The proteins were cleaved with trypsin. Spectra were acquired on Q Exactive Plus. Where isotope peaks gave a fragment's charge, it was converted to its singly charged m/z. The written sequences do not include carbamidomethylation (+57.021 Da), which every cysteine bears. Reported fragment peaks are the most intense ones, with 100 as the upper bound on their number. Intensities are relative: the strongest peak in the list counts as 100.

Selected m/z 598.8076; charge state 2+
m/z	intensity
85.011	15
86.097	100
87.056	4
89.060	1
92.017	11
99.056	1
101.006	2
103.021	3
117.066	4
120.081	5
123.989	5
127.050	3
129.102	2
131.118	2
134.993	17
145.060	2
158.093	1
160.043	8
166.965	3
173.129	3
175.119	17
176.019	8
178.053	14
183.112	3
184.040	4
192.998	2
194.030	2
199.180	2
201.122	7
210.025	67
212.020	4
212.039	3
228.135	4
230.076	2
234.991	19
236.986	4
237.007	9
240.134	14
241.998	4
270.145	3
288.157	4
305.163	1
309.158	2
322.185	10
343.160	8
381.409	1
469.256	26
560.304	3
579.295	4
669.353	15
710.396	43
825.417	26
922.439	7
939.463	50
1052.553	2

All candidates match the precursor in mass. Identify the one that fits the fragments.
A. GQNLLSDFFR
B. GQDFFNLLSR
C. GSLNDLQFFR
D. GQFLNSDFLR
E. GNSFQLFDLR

Candidate C.

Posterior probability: 99%
Fragment matches:
175.12	y1
322.19	y2
469.26	y3
710.40	y5
825.42	y6
939.46	y7
1052.55	y8
145.06	b2
158.09	y1-NH3
305.16	y2-NH3
922.44	y7-NH3
127.05	b2-H2O
240.13	b3-H2O
117.07	a2
173.13	int(SL-CO)
183.11	int(SL-H2O)
201.12	int(SL)
228.14	int(LN)
230.08	int(ND)
343.16	int(LND)
86.10	Imm-L/I
87.06	Imm-N
120.08	Imm-F